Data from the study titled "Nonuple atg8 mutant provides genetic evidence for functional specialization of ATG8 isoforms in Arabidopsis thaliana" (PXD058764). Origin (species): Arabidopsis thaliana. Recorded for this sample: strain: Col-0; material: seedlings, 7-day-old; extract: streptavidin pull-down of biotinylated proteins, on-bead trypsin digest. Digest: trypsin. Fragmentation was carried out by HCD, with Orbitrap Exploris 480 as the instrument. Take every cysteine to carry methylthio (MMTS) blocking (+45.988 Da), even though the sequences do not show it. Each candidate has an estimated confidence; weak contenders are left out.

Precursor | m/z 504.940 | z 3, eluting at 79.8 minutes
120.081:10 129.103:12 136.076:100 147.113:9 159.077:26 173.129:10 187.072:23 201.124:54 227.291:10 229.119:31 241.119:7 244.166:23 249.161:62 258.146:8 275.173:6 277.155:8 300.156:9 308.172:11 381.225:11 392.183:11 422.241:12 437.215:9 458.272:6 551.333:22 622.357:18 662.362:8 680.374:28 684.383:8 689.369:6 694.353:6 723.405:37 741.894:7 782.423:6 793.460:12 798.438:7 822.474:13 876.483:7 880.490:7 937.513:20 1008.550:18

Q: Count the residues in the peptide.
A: It contains 14 residues.

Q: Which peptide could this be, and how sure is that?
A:
1. YIDLAGSLEGLHPK: 99%

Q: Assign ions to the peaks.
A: [(136.076, "imm(Y)"), (249.161, "a2"), (201.124, "int(SL)"), (229.119, "int(ID)"), (680.374, "y6"), (159.077, "int(EG-CO)"), (187.072, "int(EG)"), (244.166, "y2"), (551.333, "y5"), (937.513, "y9"), (1008.550, "y10"), (793.460, "y7"), (129.103, "y1-H2O"), (308.172, "int(GLH)"), (392.183, "b3"), (381.225, "y3"), (173.129, "int(SL-CO)"), (300.156, "int(DLA)"), (147.113, "y1"), (437.215, "int(EGLH)"), (258.146, "int(GSL)"), (277.155, "b2"), (662.362, "y6-H2O"), (880.490, "y8")]

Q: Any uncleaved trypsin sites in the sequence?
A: None were missed.

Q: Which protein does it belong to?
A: Villin-2 (VLN2, O81644), residues 683 to 696 (other genes whose proteins hold it: 3).

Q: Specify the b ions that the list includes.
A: b2 and b3.